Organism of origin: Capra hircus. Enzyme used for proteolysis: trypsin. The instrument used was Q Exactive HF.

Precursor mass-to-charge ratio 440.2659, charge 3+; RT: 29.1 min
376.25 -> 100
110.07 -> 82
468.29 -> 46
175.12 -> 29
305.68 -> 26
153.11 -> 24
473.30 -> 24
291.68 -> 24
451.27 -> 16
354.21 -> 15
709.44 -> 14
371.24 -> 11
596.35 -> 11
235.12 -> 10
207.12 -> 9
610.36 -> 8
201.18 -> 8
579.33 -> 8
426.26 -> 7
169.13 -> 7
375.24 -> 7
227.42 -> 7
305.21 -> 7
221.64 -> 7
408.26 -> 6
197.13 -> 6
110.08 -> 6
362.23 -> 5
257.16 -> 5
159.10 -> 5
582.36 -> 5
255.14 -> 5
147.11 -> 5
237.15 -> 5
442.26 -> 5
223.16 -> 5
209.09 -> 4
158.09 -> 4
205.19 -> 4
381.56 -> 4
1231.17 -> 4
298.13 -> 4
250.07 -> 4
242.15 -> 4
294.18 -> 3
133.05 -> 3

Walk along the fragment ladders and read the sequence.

Precursor record: m/z 440.2659 | charge 3+ | neutral mass 1317.776 Da.

Beginning at water plus a proton (19.018), read the y ions from the C-terminus:
y1 175.12: +156.10 = R
y3 371.24: +196.12 = possibly P + V
y4 468.29: +97.05 = P
y5 596.35: +128.06 = Q
y6 709.44: +113.09 = L/I
From the final y ion to the whole peptide (MH+): 609.34 = residues not identified by this step

We read the b series from the N-terminus, starting from a proton (1.007):
b1 376.25: +375.24 = A with the terminal +304.21
b2 473.30: +97.05 = P
b3 610.36: +137.06 = H

These singly charged ions give only part of the sequence: [+304.2054]-APHLQP[196.12 Da]R. L is written for L/I.

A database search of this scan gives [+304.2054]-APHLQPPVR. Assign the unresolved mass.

- PV: calculated 196.121, observed 196.12
The whole peptide comes to 1317.782 Da, against 1317.776 measured.

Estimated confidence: secure
Labelled peaks: 110.07 [imm H] | 158.09 [y1-NH3] | 169.13 [internal PV-CO] | 175.12 [y1] | 197.13 [internal PV] | 207.12 [internal PH-CO] | 235.12 [internal PH] | 242.15 [internal LQ] | 257.16 [y2-NH3] | 294.18 [internal PPV] | 305.68 [b3++] | 354.21 [y3-NH3] | 362.23 [b4++] | 371.24 [y3] | 376.25 [b1] | 426.26 [b5++] | 451.27 [y4-NH3] | 468.29 [y4] | 473.30 [b2] | 579.33 [y5-NH3] | 582.36 [a3] | 596.35 [y5] | 610.36 [b3] | 709.44 [y6]